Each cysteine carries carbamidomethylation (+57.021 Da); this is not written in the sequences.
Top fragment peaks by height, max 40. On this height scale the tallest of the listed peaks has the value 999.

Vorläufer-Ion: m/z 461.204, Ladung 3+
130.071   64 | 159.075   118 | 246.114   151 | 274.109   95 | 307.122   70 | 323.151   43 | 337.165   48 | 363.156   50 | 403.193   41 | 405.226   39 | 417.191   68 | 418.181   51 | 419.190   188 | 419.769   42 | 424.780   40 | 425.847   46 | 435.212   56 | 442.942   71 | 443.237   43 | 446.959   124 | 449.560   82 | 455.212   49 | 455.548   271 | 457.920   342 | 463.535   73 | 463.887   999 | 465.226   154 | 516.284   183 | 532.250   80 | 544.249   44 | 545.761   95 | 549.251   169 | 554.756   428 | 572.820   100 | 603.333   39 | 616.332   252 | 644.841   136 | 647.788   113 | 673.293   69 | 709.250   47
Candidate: SWRNECNQCK (0.99)
PTMs: only the fixed ones; Formula: C54H84N20O19S2; Matched intensity: 27%; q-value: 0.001; Neutral mass: 1380.590 Da; Residues whose order the peaks leave open: R3-N4, Q8-K10
Marked peaks: y3 +QCK = 435.212, y4 +N = 549.251, y5 +C = 709.250, y8++ +RNE = 554.756, y9++ +W = 647.788, b2 +SW = 274.109, b4 +RN = 544.249, b5 +E = 673.293, b5++ = 337.165, b6++ +C = 417.191, y3-NH3 = 418.181, a2 = 246.114, parent-H2O+++ = 455.212

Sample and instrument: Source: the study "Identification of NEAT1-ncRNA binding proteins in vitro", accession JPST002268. The sample is from Homo sapiens. Recorded for this sample: strain: HEK293T; material: cell lysate; method: QSTAR LC-MS/MS. Cleaved with trypsin.